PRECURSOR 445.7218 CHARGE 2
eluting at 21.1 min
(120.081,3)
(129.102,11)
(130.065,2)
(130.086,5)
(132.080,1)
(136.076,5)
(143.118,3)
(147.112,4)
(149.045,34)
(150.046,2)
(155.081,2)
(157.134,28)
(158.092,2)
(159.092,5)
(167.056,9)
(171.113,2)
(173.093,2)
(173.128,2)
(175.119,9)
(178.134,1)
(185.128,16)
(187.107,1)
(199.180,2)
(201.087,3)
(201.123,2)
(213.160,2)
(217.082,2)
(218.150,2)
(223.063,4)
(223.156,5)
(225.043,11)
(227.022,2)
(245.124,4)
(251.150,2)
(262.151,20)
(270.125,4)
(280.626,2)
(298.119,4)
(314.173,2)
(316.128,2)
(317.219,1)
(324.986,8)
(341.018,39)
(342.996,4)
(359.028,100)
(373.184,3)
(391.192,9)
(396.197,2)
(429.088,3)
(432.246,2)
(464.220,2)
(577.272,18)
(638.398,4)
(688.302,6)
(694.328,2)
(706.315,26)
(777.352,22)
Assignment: LAEWESR
Match probability: 0.99
Lower-ranked matches: none close
Modified residues: none | Chemical formula: C39H59N11O13 | Theoretical neutral mass: 889.4294 Da | Precursor mass error: -0.4 ppm | Matched intensity: 36% | Bond coverage: 6 of 6 | Protein match: Cytochrome b-c1 complex subunit 1, mitochondrial (Uqcrc1, Q9CZ13) | Residues: 426-432 | Measured neutral mass: 889.429 Da
Peaks accounted for: {"a2": 157.134, "y1-NH3": 158.092, "immonium W": 159.092, "y1": 175.119, "b2": 185.128, "y2-NH3": 245.124, "y2": 262.151, "y4-NH3^2": 280.626, "b3": 314.173, "y3-H2O": 373.184, "y3": 391.192, "y4": 577.272, "y5-H2O": 688.302, "y5": 706.315, "y6": 777.352}

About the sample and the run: This one is from Mus musculus. The peptides result from digestion with trypsin. Recorded with HCD fragmentation (instrument: Q Exactive HF).